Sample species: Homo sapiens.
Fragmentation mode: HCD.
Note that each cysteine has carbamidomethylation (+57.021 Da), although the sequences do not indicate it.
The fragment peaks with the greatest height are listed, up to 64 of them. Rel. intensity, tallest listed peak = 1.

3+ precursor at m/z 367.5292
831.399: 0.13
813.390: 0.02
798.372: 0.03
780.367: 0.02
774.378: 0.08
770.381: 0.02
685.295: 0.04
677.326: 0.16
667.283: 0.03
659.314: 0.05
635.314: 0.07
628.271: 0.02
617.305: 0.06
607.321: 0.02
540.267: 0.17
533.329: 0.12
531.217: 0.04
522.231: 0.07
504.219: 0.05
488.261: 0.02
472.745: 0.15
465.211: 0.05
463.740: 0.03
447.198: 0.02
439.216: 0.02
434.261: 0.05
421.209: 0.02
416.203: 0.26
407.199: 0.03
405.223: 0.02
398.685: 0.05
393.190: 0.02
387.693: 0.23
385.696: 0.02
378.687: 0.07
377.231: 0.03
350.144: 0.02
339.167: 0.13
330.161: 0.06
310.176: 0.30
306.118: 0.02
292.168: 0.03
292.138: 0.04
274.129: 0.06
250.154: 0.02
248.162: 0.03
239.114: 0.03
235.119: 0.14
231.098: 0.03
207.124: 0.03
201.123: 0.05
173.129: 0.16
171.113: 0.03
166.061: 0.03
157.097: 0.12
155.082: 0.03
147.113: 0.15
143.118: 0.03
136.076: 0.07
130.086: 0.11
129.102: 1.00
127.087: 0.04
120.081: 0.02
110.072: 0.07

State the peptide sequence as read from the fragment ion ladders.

The precursor at m/z 367.5292 with charge 3+ has a neutral mass of 1099.566 Da.

y-ion ladder, read starting at the C-terminus, from H2O plus a proton (19.018):
y1 147.113: +128.095 = K
y2 310.176: +163.063 = Y
y3 439.216: +129.040 = E
y4 540.267: +101.051 = T
y5 677.326: +137.059 = H
y6 774.378: +97.052 = P
y7 831.399: +57.021 = G
Last y ion to MH+: 269.17 = a gap that may be L/I + R (this step gives no order)

That gives [269.17 Da]GPHTEYK; these steps do not settle the rest.

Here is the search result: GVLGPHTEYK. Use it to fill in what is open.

GVL weighs 269.174, for the gap of 269.17.
Its calculated mass is 1099.566 Da, and the precursor gives 1099.566.

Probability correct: 0.99
What each peak is:
110.072 → Imm-H
127.087 → int(GP-CO)
129.102 → a2
130.086 → y1-NH3
136.076 → Imm-Y
143.118 → int(LG-CO)
147.113 → y1
155.082 → int(GP)
157.097 → b2
171.113 → int(LG)
207.124 → int(PH-CO)
231.098 → int(TE)
235.119 → int(PH)
239.114 → int(HT)
292.138 → int(GPH)
292.168 → y2-H2O
310.176 → y2
330.161 → y5-H2O^2
339.167 → y5^2
378.687 → y6-H2O^2
387.693 → y6^2
393.190 → int(GPHT)
405.223 → int(LGPH)
407.199 → y7-H2O^2
416.203 → y7^2
421.209 → y3-H2O
439.216 → y3
463.740 → y8-H2O^2
465.211 → int(PHTE)
472.745 → y8^2
531.217 → int(HTEY)
540.267 → y4
628.271 → int(PHTEY)
659.314 → y5-H2O
677.326 → y5
774.378 → y6
813.390 → y7-H2O
831.399 → y7